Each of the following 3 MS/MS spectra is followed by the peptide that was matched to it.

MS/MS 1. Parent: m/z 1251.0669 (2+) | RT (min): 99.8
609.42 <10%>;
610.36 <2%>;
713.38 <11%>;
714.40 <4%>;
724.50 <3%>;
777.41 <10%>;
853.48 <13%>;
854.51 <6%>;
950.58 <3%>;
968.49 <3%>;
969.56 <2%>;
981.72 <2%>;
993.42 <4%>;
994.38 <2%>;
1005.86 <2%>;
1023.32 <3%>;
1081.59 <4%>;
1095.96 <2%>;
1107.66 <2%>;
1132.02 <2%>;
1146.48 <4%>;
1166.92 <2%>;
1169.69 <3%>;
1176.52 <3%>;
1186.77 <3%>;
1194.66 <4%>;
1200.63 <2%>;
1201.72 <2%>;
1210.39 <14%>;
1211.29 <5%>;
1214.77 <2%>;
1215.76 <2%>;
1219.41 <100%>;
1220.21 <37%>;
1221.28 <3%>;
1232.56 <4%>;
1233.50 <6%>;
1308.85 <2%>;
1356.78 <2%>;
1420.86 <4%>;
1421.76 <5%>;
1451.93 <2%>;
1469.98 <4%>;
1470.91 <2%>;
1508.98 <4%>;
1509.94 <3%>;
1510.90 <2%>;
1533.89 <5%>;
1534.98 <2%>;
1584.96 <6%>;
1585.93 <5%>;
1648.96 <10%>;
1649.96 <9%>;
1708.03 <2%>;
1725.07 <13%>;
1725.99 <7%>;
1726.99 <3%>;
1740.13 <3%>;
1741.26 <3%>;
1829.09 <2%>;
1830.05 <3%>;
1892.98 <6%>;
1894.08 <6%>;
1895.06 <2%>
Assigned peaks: y5 609.42, y6 +D 724.50, y7 +E 853.48, y8 +D 968.49, y9 +L 1081.59, y14 1508.98, y16 +SE 1725.07, b7 777.41, b9 +SE 993.42, b11 +GG 1107.66, b14 +SLL 1420.86, b15 +L 1533.89, b16 +D 1648.96, b18 +ED 1892.98, y8-H2O 950.58, b12-H2O 1176.52, y5 M+1 610.36, y7 M+1 854.51, y8 M+1 969.56, b9 M+1 994.38, y14 M+1 1509.94, b15 M+1 1534.98, b16 M+1 1649.96, y16 M+1 1725.99, b18 M+1 1894.08
Potential peptides:
1. SSRPSM[Oxidation]DSEGGSLLLDEDSEVFK [confident]
Monoisotopic mass: 2500.1275 Da

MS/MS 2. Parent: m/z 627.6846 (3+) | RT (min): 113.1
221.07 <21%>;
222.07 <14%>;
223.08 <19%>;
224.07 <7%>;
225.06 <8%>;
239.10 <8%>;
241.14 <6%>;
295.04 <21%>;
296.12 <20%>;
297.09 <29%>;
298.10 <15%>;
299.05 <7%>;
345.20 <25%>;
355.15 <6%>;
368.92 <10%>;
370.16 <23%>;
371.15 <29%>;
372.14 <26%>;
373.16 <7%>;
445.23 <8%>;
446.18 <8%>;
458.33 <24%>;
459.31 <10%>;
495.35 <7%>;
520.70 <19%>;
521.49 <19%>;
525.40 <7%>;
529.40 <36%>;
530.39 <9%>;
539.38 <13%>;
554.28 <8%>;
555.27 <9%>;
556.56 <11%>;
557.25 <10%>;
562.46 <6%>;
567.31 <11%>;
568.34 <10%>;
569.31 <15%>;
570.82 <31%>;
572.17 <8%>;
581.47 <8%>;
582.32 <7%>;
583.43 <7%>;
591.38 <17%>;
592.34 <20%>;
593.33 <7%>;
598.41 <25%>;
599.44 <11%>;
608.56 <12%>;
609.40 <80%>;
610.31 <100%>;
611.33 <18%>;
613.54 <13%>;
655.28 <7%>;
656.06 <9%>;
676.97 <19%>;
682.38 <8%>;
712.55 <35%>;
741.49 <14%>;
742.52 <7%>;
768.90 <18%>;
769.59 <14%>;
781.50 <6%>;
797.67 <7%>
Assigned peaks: y3 +GLR 345.20, y4 +I 458.33, y5 +A 529.40, y7 +LV 741.49, b6 572.17, b10^2+ 521.49, b11^2+ +V 570.82, b13^2+ +LV 676.97, b14^2+ +A 712.55, b15^2+ +I 768.90, b16^2+ +G 797.67, y6-H2O 610.31, b6-H2O 554.28, b6-NH3 or y16-H2O^3+ 555.27, y4 M+1 459.31, y5 M+1 530.39, y6-H2O M+1 611.33, y7 M+1 742.52
Potential peptides:
1. LSENGAPEKDVLVAIGLR [probable]
Monoisotopic mass: 1880.0367 Da

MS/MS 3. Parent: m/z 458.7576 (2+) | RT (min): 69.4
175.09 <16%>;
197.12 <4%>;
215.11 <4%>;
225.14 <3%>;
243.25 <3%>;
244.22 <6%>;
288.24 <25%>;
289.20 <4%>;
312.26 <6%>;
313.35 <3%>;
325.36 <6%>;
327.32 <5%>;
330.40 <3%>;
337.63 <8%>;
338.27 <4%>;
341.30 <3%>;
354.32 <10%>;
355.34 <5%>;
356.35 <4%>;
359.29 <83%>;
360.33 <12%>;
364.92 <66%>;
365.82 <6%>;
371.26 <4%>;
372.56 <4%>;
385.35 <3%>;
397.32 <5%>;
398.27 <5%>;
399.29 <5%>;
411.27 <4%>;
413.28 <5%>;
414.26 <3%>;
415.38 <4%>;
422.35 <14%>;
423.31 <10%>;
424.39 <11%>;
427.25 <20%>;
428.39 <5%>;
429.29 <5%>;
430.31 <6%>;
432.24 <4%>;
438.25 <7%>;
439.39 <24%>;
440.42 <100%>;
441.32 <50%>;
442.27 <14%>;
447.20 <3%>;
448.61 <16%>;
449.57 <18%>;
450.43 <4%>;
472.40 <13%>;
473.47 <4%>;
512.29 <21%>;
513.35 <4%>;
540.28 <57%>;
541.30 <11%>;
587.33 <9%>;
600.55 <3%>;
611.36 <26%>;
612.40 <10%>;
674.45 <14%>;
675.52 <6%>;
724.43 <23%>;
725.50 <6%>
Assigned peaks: y1 +R 175.09, y2 +L 288.24, y3 +A 359.29, y4 +I 472.40, y5 +D 587.33, y6 +S 674.45, y6^2+ 337.63, b2 +EL 243.25, y3-H2O 341.30, b2-H2O 225.14, b3-H2O 312.26, b4-H2O 427.25, b5-H2O 540.28, b6-H2O 611.36, b7-H2O 724.43, a2 215.11, y3 M+1 360.33, b4-H2O M+1 428.39, y4 M+1 473.47, b5-H2O M+1 541.30, b6-H2O M+1 612.40, y6 M+1 675.52, b7-H2O M+1 725.50
Potential peptides:
1. ELSDIALR [confident]
Monoisotopic mass: 915.5025 Da

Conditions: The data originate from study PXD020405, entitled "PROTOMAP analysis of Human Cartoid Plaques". In terms of species, the sample is from Homo sapiens. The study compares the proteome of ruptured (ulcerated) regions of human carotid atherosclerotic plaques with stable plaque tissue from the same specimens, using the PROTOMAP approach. The digest was prepared with trypsin. Ion dissociation was performed by CID. MS2 resolution: low (0.5 m/z tolerance).